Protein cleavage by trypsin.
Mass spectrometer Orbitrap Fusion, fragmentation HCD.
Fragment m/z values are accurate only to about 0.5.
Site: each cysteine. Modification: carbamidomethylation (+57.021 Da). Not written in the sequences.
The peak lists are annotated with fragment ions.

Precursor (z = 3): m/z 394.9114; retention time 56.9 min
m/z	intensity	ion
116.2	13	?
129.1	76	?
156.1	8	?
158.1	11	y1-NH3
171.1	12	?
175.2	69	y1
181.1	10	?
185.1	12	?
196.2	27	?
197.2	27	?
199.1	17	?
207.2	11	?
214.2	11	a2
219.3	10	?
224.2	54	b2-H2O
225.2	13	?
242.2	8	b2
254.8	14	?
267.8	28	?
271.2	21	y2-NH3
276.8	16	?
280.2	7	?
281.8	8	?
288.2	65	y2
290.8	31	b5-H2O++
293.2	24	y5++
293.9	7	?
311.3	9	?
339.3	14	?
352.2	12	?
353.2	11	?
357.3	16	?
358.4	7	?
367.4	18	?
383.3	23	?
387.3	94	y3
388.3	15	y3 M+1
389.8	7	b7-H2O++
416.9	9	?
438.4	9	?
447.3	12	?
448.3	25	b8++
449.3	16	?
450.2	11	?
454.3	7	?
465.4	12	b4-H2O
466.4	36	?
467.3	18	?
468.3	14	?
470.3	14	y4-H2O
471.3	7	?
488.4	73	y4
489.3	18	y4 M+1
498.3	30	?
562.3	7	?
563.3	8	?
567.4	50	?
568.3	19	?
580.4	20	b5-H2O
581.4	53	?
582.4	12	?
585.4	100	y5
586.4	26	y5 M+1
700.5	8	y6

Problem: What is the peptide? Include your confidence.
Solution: QLKLDPTVLR
Reliability: firm, 99%
Not ruled out: nothing close